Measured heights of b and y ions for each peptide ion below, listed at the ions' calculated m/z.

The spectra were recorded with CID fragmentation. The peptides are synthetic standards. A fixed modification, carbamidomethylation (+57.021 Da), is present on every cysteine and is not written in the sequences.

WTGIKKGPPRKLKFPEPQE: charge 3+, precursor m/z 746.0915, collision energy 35
276.119: 17 = y_2
288.134: 27 = b_2
345.156: 21 = b_3
373.172: 248 = y_3
386.229: 3 = b_7++
437.719: 1 = y_7++
458.240: 36 = b_4
483.282: 3 = b_9++
494.261: 5 = y_8++
502.214: 14 = y_4
558.308: 10 = y_9++
561.333: 30 = b_10++
586.335: 27 = b_5
599.267: 85 = y_5
625.380: 27 = b_11++
636.359: 17 = y_10++
681.922: 90 = b_12++
714.430: 77 = b_6
733.412: 20 = y_12++
746.336: 4 = y_6
761.922: 150 = y_13++
771.451: 37 = b_7
819.504: 179 = b_14++
825.970: 187 = y_14++
868.030: 31 = b_15++
868.504: 24 = b_8
874.430: 33 = y_7
890.017: 314 = y_15++
932.551: 999 = b_16++
946.559: 31 = y_16++
965.557: 22 = b_9
975.070: 531 = y_17++
987.515: 47 = y_8
1025.594: 123 = y_18++
1115.609: 20 = y_9
1121.658: 3 = b_10
1249.753: 4 = b_11
1271.711: 2 = y_10
1362.837: 4 = b_12
1368.763: 1 = y_11
1465.816: 3 = y_12
1490.932: 3 = b_13
1522.838: 10 = y_13
1650.933: 2 = y_14

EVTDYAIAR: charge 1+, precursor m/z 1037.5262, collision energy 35
330.166: 4 = b_3
359.240: 10 = y_3
430.277: 23 = y_4
445.193: 15 = b_4
593.341: 999 = y_5
608.256: 10 = b_5
679.293: 55 = b_6
708.367: 24 = y_6
792.377: 18 = b_7
809.415: 11 = y_7
863.415: 8 = b_8
908.484: 123 = y_8

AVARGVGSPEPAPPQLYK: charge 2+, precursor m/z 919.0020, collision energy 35
310.176: 25 = y_2
398.227: 27 = b_9++
398.251: 27 = b_4
423.260: 28 = y_3
455.272: 13 = b_5
462.749: 4 = b_10++
511.275: 8 = b_11++
521.782: 4 = y_9++
551.319: 15 = y_4
554.341: 48 = b_6
570.308: 4 = y_10++
595.320: 17 = b_13++
611.362: 32 = b_7
613.824: 10 = y_11++
642.335: 7 = y_12++
643.846: 21 = b_14++
648.372: 66 = y_5
698.394: 113 = b_8
707.875: 41 = b_15++
720.380: 10 = y_14++
745.424: 793 = y_6
764.418: 88 = b_16++
795.447: 26 = b_9
798.431: 23 = y_15++
816.461: 32 = y_7
833.949: 57 = y_16++
845.949: 81 = b_17++
883.483: 41 = y_17++
913.514: 3 = y_8
924.490: 188 = b_10
1021.543: 36 = b_11
1042.557: 16 = y_9
1092.580: 999 = b_12
1139.609: 125 = y_10
1189.632: 84 = b_13
1226.642: 41 = y_11
1283.663: 81 = y_12
1286.685: 23 = b_14
1382.731: 9 = y_13
1414.744: 91 = b_15
1439.753: 56 = y_14
1527.828: 117 = b_16
1595.854: 5 = y_15
1666.891: 4 = y_16
1690.891: 43 = b_17

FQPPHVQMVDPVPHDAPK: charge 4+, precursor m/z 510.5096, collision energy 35
147.113: 2 = y_1
158.105: 2 = y_3++
189.768: 2 = y_5+++
222.119: 1 = y_6+++
244.166: 23 = y_2
255.141: 9 = y_7+++
276.134: 125 = b_2
284.148: 12 = y_5++
287.492: 10 = y_8+++
304.153: 7 = b_5++
315.203: 8 = y_3
325.835: 94 = y_9+++
332.674: 84 = y_6++
358.857: 13 = y_10+++
373.187: 6 = b_3
382.208: 14 = y_7++
430.735: 263 = y_8++
445.224: 10 = y_12+++
470.240: 22 = b_4
478.247: 41 = y_13+++
483.237: 84 = b_8++
488.248: 41 = y_9++
537.270: 15 = b_14+++
537.783: 19 = y_10++
556.284: 14 = y_15+++
567.289: 20 = y_5
575.612: 32 = b_15+++
588.635: 999 = y_16+++
590.284: 116 = b_10++
599.291: 15 = b_16+++
607.299: 24 = b_5
631.321: 39 = y_17+++
638.811: 31 = b_11++
664.341: 138 = y_6
667.332: 20 = y_12++
688.345: 49 = b_12++
706.367: 11 = b_6
716.866: 33 = y_13++
763.410: 10 = y_7
785.396: 4 = y_14++
805.401: 5 = b_14++
834.426: 12 = b_7
860.462: 4 = y_8
882.448: 2 = y_16++
975.489: 3 = y_9
1179.562: 2 = b_10

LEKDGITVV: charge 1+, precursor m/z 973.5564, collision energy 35
318.202: 2 = y_3
371.229: 18 = b_3
486.256: 119 = b_4
488.308: 2 = y_5
543.277: 28 = b_5
603.335: 5 = y_6
656.361: 457 = b_6
731.430: 158 = y_7
757.409: 191 = b_7
856.477: 999 = b_8
860.472: 10 = y_8

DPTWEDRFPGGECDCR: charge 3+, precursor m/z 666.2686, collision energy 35
213.087: 14 = b_2
225.592: 4 = y_3++
305.607: 8 = y_4++
314.135: 62 = b_3
335.150: 183 = y_2
370.129: 3 = y_5++
398.639: 9 = y_6++
427.150: 10 = y_7++
450.177: 43 = y_3
450.696: 43 = b_7++
475.676: 285 = y_8++
500.214: 61 = b_4
524.230: 108 = b_8++
549.211: 113 = y_9++
601.267: 38 = b_10++
610.207: 81 = y_4
627.261: 46 = y_10++
629.257: 114 = b_5
684.775: 244 = y_11++
694.299: 42 = b_12++
739.250: 15 = y_5
744.284: 17 = b_6
749.296: 999 = y_12++
774.315: 51 = b_13++
796.271: 51 = y_6
831.828: 162 = b_14++
842.336: 718 = y_13++
853.293: 89 = y_7
892.859: 313 = y_14++
900.385: 37 = b_7
911.843: 5 = b_15++
941.386: 14 = y_15++
950.345: 108 = y_8
1047.453: 131 = b_8
1097.414: 15 = y_9
1201.527: 4 = b_10
1258.549: 1 = b_11
1387.591: 3 = b_12

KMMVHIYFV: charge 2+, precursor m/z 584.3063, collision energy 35
245.629: 2 = b_4++
260.143: 12 = b_2
265.155: 225 = y_2
314.159: 7 = b_5++
370.701: 34 = b_6++
389.218: 4 = y_6++
391.183: 20 = b_3
428.218: 85 = y_3
452.233: 266 = b_7++
490.252: 142 = b_4
520.259: 16 = y_8++
525.767: 999 = b_8++
541.302: 69 = y_4
627.311: 122 = b_5
678.361: 160 = y_5
740.395: 357 = b_6
777.429: 43 = y_6
903.458: 326 = b_7
908.470: 47 = y_7
1039.510: 98 = y_8
1050.526: 29 = b_8

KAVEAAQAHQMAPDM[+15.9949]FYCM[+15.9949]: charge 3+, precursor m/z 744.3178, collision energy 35
299.208: 4 = b_3
326.084: 144 = y_2
349.695: 5 = b_7++
385.214: 3 = b_8++
428.250: 19 = b_4
453.743: 17 = b_9++
489.147: 95 = y_3
499.287: 12 = b_5
517.773: 35 = b_10++
570.325: 24 = b_6
583.293: 106 = b_11++
618.811: 499 = b_12++
636.216: 122 = y_4
698.383: 30 = b_7
724.851: 60 = b_14++
767.285: 7 = y_12++
769.420: 15 = b_8
783.251: 22 = y_5
798.369: 201 = b_15++
831.314: 24 = y_13++
866.833: 10 = y_14++
871.903: 355 = b_16++
898.278: 22 = y_6
902.352: 9 = y_15++
906.479: 15 = b_9
953.435: 999 = b_17++
995.331: 196 = y_7
1016.407: 21 = y_17++
1033.450: 561 = b_18++
1034.538: 296 = b_10
1051.926: 12 = y_18++
1066.368: 63 = y_8
1165.578: 7 = b_11
1197.408: 20 = y_9
1236.615: 15 = b_12
1325.467: 1 = y_10

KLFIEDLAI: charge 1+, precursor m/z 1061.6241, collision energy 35
389.255: 7 = b_3
431.250: 1 = y_4
502.339: 45 = b_4
560.293: 5 = y_5
631.381: 73 = b_5
673.377: 10 = y_6
746.408: 184 = b_6
820.445: 6 = y_7
859.492: 516 = b_7
930.529: 999 = b_8
933.529: 10 = y_8

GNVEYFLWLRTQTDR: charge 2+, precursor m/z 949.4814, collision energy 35
271.140: 8 = b_3
290.146: 11 = y_2
391.194: 30 = y_3
400.183: 20 = b_4
445.246: 10 = y_7++
519.252: 53 = y_4
538.286: 35 = y_8++
563.246: 27 = b_5
594.828: 28 = y_9++
620.300: 203 = y_5
639.835: 3 = b_10++
668.362: 52 = y_10++
690.359: 4 = b_11++
710.314: 42 = b_6
749.894: 955 = y_11++
754.388: 7 = b_12++
776.401: 15 = y_6
804.912: 9 = b_13++
814.415: 75 = y_12++
823.398: 62 = b_7
862.426: 16 = b_14++
863.949: 124 = y_13++
889.485: 28 = y_7
920.971: 76 = y_14++
1009.478: 52 = b_8
1075.564: 24 = y_8
1122.562: 51 = b_9
1188.648: 11 = y_9
1278.663: 163 = b_10
1335.717: 26 = y_10
1379.711: 42 = b_11
1498.780: 2 = y_11
1507.769: 65 = b_12
1608.817: 29 = b_13
1627.823: 11 = y_12
1723.844: 999 = b_14
1726.891: 9 = y_13

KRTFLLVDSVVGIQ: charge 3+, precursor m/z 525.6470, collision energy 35
147.076: 1 = y_1
260.160: 7 = y_2
267.163: 1 = b_4++
285.203: 1 = b_2
317.182: 14 = y_3
323.705: 1 = b_5++
380.247: 3 = b_6++
386.251: 1 = b_3
416.250: 16 = y_4
429.782: 10 = b_7++
487.295: 4 = b_8++
515.319: 1 = y_5
530.811: 1 = b_9++
533.319: 1 = b_4
580.345: 24 = b_10++
602.351: 1 = y_6
629.880: 59 = b_11++
646.404: 2 = b_5
658.390: 105 = b_12++
714.932: 999 = b_13++
717.378: 6 = y_7
723.919: 2 = y_13++
759.488: 1 = b_6
816.446: 1 = y_8
858.556: 1 = b_7
929.530: 1 = y_9
973.583: 1 = b_8
1159.683: 1 = b_10
1258.752: 1 = b_11

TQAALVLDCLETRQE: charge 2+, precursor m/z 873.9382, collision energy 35
276.119: 103 = y_2
301.151: 61 = b_3
372.188: 75 = b_4
432.220: 344 = y_3
468.216: 92 = y_7++
485.272: 163 = b_5
533.268: 690 = y_4
582.272: 5 = y_9++
584.340: 359 = b_6
631.806: 10 = y_10++
662.310: 435 = y_5
688.348: 4 = y_11++
697.424: 292 = b_7
723.867: 12 = y_12++
736.382: 412 = b_13++
759.385: 59 = y_13++
775.394: 156 = y_6
812.451: 232 = b_8
823.414: 9 = y_14++
935.425: 351 = y_7
972.482: 114 = b_9
1050.452: 807 = y_8
1085.566: 275 = b_10
1163.536: 999 = y_9
1214.609: 572 = b_11
1262.604: 496 = y_10
1315.656: 310 = b_12
1375.689: 159 = y_11
1446.726: 99 = y_12
1471.757: 861 = b_13
1517.763: 112 = y_13
1599.816: 5 = b_14

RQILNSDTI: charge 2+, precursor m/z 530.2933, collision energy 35
233.150: 213 = y_2
256.171: 2 = b_4++
285.167: 122 = b_2
313.193: 10 = b_5++
348.177: 27 = y_3
398.251: 153 = b_3
414.222: 32 = b_7++
435.209: 92 = y_4
464.746: 999 = b_8++
511.335: 310 = b_4
549.251: 133 = y_5
625.378: 243 = b_5
662.336: 123 = y_6
712.410: 52 = b_6
775.420: 22 = y_7
827.437: 378 = b_7
903.478: 3 = y_8
928.485: 205 = b_8